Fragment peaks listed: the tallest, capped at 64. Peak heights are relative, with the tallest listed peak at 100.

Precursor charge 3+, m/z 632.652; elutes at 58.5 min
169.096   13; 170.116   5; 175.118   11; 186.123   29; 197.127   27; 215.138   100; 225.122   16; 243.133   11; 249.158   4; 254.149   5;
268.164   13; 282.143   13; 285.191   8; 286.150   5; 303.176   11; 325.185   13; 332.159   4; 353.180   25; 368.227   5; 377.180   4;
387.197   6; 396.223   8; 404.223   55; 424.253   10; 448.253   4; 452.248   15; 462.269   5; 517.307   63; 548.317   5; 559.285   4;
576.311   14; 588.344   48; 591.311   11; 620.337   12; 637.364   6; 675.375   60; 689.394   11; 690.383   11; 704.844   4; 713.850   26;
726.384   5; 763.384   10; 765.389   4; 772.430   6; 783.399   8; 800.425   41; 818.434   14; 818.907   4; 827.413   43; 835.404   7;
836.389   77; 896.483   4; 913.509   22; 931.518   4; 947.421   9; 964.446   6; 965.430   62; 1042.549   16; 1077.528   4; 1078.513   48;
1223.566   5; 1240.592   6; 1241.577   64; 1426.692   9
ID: EIGAVK[Carboxymethyl]YLEC[Carbamidomethyl]SALTQR - 75%
Neutral mass: 1894.934 Da
Explained peaks:
m/z 175.118: y1
m/z 215.138: a2
m/z 225.122: b2-H2O
m/z 243.133: b2
m/z 282.143: b3-H2O
m/z 286.150: y2-NH3
m/z 303.176: y2
m/z 353.180: b4-H2O
m/z 387.197: y3-NH3
m/z 404.223: y3
m/z 452.248: b5-H2O
m/z 517.307: y4
m/z 588.344: y5
m/z 675.375: y6
m/z 704.844: y11-H2O(2+)
m/z 713.850: y11(2+)
m/z 763.384: y12(2+)
m/z 818.907: y14-NH3(2+)
m/z 827.413: y14(2+)
m/z 835.404: y7
m/z 947.421: y8-NH3
m/z 964.446: y8
m/z 1077.528: y9
m/z 1223.566: y10-NH3
m/z 1240.592: y10
m/z 1426.692: y11

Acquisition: Taxonomy: Mus musculus. Conditions of this sample: material: neutrophils; treatment: fMLP; bait GST-Rac1-G15A; extract: GST-Rac1-G15A pull-down, high-pH reversed-phase fractions. The enzyme used for digestion was trypsin. Spectra were recorded on Orbitrap Fusion Lumos using HCD fragmentation.